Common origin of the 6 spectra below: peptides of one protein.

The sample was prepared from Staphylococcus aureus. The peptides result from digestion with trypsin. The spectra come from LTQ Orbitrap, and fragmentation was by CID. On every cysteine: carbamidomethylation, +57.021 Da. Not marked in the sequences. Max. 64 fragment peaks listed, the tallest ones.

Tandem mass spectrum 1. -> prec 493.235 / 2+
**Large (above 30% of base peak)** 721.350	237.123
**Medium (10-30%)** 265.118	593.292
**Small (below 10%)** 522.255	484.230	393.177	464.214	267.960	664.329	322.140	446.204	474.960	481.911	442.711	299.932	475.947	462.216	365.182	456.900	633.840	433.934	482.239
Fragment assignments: 522.255: y4, 593.292: y5, 664.329: y6, 721.350: y7, 442.711: y8(2+), 265.118: b2, 322.140: b3, 393.177: b4, 464.214: b5, 446.204: b5-H2O, 237.123: a2, 365.182: a4, 484.230: prec-H2O(2+)
Potential peptides:
1) TYGAAPYDK	99%

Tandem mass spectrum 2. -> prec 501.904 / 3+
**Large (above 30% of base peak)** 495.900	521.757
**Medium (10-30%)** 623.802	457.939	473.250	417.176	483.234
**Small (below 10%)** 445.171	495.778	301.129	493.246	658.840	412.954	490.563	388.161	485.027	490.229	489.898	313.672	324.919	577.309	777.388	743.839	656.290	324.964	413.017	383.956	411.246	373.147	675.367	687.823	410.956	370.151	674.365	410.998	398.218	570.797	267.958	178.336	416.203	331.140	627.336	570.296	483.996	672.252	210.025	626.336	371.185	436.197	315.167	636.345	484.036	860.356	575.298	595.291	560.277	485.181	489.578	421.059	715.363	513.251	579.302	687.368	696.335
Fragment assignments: 411.246: y3, 626.336: y5, 313.672: y5(2+), 371.185: y6(2+), 493.246: y8(2+), 521.757: y9(2+), 595.291: y10(2+), 623.802: y11(2+), 416.203: y11(3+), 445.171: b4-NH3, 860.356: b8-H2O, 656.290: b12-H2O(2+), 495.900: prec-H2O(3+), 315.167: int(SQV), 417.176: int(GPFD)
Potential peptides:
1) QEGFGPFDSQVHR	99%

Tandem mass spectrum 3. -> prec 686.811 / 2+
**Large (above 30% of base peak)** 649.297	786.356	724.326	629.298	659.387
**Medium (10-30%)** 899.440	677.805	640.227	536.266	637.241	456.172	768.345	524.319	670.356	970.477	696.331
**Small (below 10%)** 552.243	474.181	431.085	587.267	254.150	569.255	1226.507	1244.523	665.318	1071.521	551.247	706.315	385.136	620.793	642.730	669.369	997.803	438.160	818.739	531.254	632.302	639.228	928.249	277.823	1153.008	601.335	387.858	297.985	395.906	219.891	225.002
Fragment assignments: 552.243: y5, 649.297: y6, 786.356: y7, 899.440: y8, 970.477: y9, 1071.521: y10, 536.266: y10(2+), 629.298: y12(2+), 474.181: b5, 587.267: b6, 724.326: b7, 1226.507: b12, 768.345: y7-H2O, 385.136: b4-H2O, 456.172: b5-H2O, 569.255: b6-H2O, 706.315: b7-H2O, 696.331: a7, 677.805: prec-H2O(2+)
Potential peptides:
1) DGETALHPSCSAK	99%

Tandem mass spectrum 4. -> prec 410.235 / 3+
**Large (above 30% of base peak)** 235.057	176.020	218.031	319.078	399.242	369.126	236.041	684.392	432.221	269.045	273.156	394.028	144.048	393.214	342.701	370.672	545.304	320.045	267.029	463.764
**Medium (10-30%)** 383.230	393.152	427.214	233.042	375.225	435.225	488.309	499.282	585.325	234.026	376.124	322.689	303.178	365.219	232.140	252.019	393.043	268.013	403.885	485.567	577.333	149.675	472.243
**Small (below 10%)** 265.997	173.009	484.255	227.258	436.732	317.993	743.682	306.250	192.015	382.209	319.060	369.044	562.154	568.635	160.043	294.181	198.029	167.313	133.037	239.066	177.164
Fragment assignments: 232.140: y2, 303.178: y3, 432.221: y4, 545.304: y5, 273.156: y5(2+), 322.689: y6(2+), 472.243: b4, 585.325: b5, 684.392: b6, 342.701: b6(2+), 399.242: b7(2+), 463.764: b8(2+), 499.282: b9(2+)
Potential peptides:
1) DKEVLVLEAGR	99%

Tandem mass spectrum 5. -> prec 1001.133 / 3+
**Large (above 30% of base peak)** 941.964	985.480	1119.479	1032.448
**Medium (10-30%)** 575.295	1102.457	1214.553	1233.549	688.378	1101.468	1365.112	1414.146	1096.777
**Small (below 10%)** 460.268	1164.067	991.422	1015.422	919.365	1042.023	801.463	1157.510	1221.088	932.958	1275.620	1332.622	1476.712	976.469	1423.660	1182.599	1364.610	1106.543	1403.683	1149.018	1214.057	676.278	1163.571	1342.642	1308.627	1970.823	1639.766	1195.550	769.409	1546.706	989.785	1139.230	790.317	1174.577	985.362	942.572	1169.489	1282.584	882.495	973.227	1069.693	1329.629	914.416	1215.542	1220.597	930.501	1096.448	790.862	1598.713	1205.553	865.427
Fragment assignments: 460.268: y3, 575.295: y4, 688.378: y5, 801.463: y6, 930.501: y7, 1174.577: y9, 1275.620: y10, 1403.683: y11, 941.964: y16(2+), 985.480: y17(2+), 1042.023: y18(2+), 1106.543: y19(2+), 1163.571: y21(2+), 1220.597: y22(2+), 1342.642: y24(2+), 676.278: b6, 790.317: b8, 919.365: b9, 1032.448: b10, 1119.479: b11, 1598.713: b16, 932.958: y16-H2O(2+), 976.469: y17-H2O(2+), 1015.422: b10-NH3, 1101.468: b11-H2O, 1102.457: b11-NH3, 1164.067: y21(2+) 13C, 1221.088: y22(2+) 13C
Potential peptides:
1) AMDPFNGGEISPGPEVQTDEEILDWVR	99%

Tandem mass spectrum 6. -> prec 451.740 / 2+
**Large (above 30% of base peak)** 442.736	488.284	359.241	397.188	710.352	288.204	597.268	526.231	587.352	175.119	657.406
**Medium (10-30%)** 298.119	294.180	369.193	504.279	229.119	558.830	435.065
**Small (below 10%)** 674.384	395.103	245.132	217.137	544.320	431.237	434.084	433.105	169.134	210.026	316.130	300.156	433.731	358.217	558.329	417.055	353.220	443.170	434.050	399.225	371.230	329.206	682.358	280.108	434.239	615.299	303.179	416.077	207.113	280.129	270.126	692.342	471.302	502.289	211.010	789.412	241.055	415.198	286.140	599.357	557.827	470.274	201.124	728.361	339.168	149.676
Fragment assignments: 175.119: y1, 288.204: y2, 359.241: y3, 488.284: y4, 587.352: y5, 294.180: y5(2+), 316.130: b2, 415.198: b3, 728.361: b6, 470.274: y4-H2O, 298.119: b2-H2O, 397.188: b3-H2O, 526.231: b4-H2O, 597.268: b5-H2O, 710.352: b6-H2O, 442.736: prec-H2O(2+), 201.124: int(VE-CO), 229.119: int(VE), 300.156: int(VEA)
Potential peptides:
1) EWVEAIR	99%

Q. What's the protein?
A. Oxygen-dependent choline dehydrogenase (betA, P60336).

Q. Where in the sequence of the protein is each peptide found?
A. DKEVLVLEAGR (31-41), TYGAAPYDK (136-144), QEGFGPFDSQVHR (187-199), EWVEAIR (425-431), AMDPFNGGEISPGPEVQTDEEILDWVR (441-467), DGETALHPSCSAK (469-481).

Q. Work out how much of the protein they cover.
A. 14% of the sequence (80 out of 569 residues).